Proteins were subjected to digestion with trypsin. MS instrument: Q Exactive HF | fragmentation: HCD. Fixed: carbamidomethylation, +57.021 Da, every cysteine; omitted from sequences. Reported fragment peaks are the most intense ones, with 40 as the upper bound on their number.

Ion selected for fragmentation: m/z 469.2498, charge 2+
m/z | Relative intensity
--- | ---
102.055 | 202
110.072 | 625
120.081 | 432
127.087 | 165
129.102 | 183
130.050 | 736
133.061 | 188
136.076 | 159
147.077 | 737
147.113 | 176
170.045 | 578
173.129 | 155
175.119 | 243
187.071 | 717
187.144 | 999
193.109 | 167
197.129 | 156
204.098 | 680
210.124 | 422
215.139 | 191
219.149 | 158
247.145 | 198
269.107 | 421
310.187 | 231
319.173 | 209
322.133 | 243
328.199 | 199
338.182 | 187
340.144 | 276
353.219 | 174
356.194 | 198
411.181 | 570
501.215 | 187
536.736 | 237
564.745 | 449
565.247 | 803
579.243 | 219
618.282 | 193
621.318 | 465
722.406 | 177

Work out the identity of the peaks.
y1 +Q = 147.077, y2 +G = 204.098, b2 +HM = 269.107, b3 +A = 340.144, b4 +A = 411.181, b6 +PL = 621.318, y1-NH3 = 130.050, y2-NH3 = 187.071, b3-H2O = 322.133, int(AAPL) = 353.219, imm(H) = 110.072

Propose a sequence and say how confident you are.
HMAAPLIGQ
P(correct): 99%
Close rivals: none found

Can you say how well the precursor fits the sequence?
The theoretical value, m/z 469.2498, yields a relative error of -0.1 ppm.

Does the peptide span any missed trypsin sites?
Zero missed sites.

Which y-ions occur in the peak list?
y1 and y2.